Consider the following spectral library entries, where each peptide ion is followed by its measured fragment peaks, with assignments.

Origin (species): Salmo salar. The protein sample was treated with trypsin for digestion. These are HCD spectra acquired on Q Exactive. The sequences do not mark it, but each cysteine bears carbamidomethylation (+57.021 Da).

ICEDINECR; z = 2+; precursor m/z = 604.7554
101.072  11 / 105.066  72 / 110.072  15 / 120.081  27 / 129.066  12 / 129.102  88 /
130.086  35 / 131.082  14 / 131.118  91 / 133.043  48 = imm. C(cam) / 136.076  11 / 141.066  16 /
147.113  50 / 157.061  12 / 157.097  11 / 157.134  12 / 159.076  100 / 159.113  13 /
167.082  9 / 175.120  26 = y1+ / 183.113  13 / 185.092  17 / 186.124  27 / 187.072  35 /
187.108  14 / 199.071  18 / 204.134  15 / 213.032  28 / 214.082  19 / 216.099  11 /
220.075  15 / 231.113  13 / 238.119  11 / 246.127  23 = a2+ / 246.181  10 / 248.070  34 /
257.094  39 / 262.085  21 / 274.122  45 = b2+ / 275.171  26 / 290.081  26 / 295.141  9 /
313.151  18 / 335.149  43 = y2+ / 347.103  12 / 362.204  10 / 374.238  21 / 405.109  39 = internal CED /
419.138  12 / 464.189  9 = y3+ / 539.208  11 = y8-H2O++ / 550.769  13 / 570.289  9 / 578.233  60 = y4+ /
586.273  10 / 588.300  38 / 691.321  50 = y5+ / 775.406  13 / 806.347  59 = y6+ / 917.370  13 = y7-H2O+ /
935.388  83 = y7+ / 961.478  30 / 1095.430  31 = y8+ / 1096.408  13
Confidence: 0.99

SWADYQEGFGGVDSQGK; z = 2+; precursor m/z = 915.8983
101.071  7 = imm. Q / 115.050  13 = internal GG / 120.081  9 = imm. F / 129.102  12 = y1-H2O+ / 130.065  21 / 130.086  7 = y1-NH3+ /
132.081  21 / 136.076  34 = imm. Y / 147.113  7 = y1+ / 157.061  7 / 159.092  16 = imm. W / 173.128  13 /
181.098  6 / 186.124  4 = y2-H2O+ / 187.086  30 / 201.123  8 / 204.134  27 = y2+ / 216.098  4 = internal SQ /
228.097  16 / 229.098  4 / 229.119  4 / 246.124  71 = a2+ / 251.102  8 = internal DY-CO / 256.108  5 = b2-H2O+ /
258.108  5 = internal QE / 274.119  100 = b2+ / 279.097  3 = internal DY / 292.128  16 = internal YQ / 314.182  6 = y3-H2O+ / 315.163  8 = y3-NH3+ /
316.149  8 / 329.145  5 = internal GGVD / 331.124  4 = internal DSQ / 332.192  7 = y3+ / 345.155  14 = b3+ / 350.137  4 = internal ADY /
364.165  4 / 367.160  4 / 373.150  10 = internal WAD / 392.160  6 / 407.156  3 = internal DYQ / 414.178  3 /
419.224  30 = y4+ / 442.170  6 = b4-H2O+ / 460.183  20 = b4+ / 463.198  3 / 534.253  25 = y5+ / 578.227  3 /
595.249  6 = a5+ / 595.770  4 = y12-H2O++ / 605.235  6 = b5-H2O+ / 623.242  5 = b5+ / 633.318  5 = y6+ / 690.342  12 = y7+ /
747.362  38 = y8+ / 894.429  12 = y9+ / 951.453  36 = y10+ / 1062.479  6 = y11-H2O+ / 1080.497  15 = y11+ / 1190.539  3 = y12-H2O+ /
1191.531  9 = y12-NH3+ / 1192.514  5 / 1371.605  6 = y13+ / 1557.642  5
Confidence: 0.99

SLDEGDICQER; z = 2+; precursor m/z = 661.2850
100.898  2 / 104.053  4 / 110.071  4 / 120.081  4 / 121.926  2 / 129.102  6 /
130.065  3 / 130.442  2 / 136.076  3 / 147.113  5 / 159.091  5 / 173.128  100 = a2+ /
175.119  20 = y1+ / 181.061  2 / 201.123  25 = b2+ / 207.112  2 / 215.138  3 / 217.082  9 = internal DE-CO /
217.136  7 / 229.117  4 = internal LD / 244.165  7 / 245.077  15 = internal DE / 245.131  3 / 248.160  2 /
288.202  5 / 302.097  4 = internal DEG / 316.150  16 = b3+ / 397.240  2 / 401.286  4 / 415.193  2 = y3-NH3+ /
417.126  3 = internal DEGD / 420.154  2 / 429.911  2 / 432.220  5 = y3+ / 473.271  5 / 474.280  2 /
500.354  4 / 504.241  2 / 545.285  3 / 592.249  18 = y4+ / 651.788  3 / 705.332  18 = y5+ /
760.381  3 / 808.426  3 / 820.356  5 = y6+ / 877.379  20 = y7+ / 930.522  3 / 949.794  2 /
1006.424  10 = y8+ / 1121.448  17 = y9+
Confidence: 0.99

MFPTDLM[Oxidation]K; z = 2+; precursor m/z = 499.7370
102.055  9 / 103.054  5 / 104.053  36 = imm. M / 106.049  5 / 110.071  16 / 116.071  5 /
120.081  67 = imm. F / 129.102  36 = y1-H2O+ / 130.065  9 / 130.086  15 = y1-NH3+ / 132.081  13 / 133.086  5 /
136.076  27 / 147.113  19 = y1+ / 157.133  4 / 158.094  7 / 159.091  5 / 169.097  4 /
171.113  6 / 175.119  20 / 186.091  5 / 187.108  6 / 199.108  4 / 203.119  5 /
206.100  48 / 215.104  4 / 215.139  16 / 226.155  6 / 231.113  11 / 243.133  5 /
244.165  26 / 249.123  11 / 251.121  100 = a2+ / 251.148  4 / 259.107  5 / 272.172  49 /
277.119  4 = y2-NH3+ / 279.117  7 = b2+ / 281.136  6 / 294.150  9 = y2+ / 296.125  5 = internal PTD-H2O / 314.133  14 = internal PTD /
328.683  12 = y6-CH4SO++ / 343.233  5 = y3-CH4SO+ / 360.683  33 = y6++ / 370.514  4 / 373.151  5 / 378.660  4 /
399.222  8 / 407.231  6 = y3+ / 419.684  5 / 427.217  7 = internal PTDL / 442.684  4 / 458.259  6 = y4-CH4SO+ /
510.258  4 / 522.259  8 = y4+ / 559.309  8 = y5-CH4SO+ / 574.249  4 = internal PTDLM[Oxidation] / 579.293  6 / 623.308  11 = y5+ /
640.845  13 / 656.361  35 = y6-CH4SO+ / 698.362  11 / 720.359  30 = y6+
Confidence: 0.99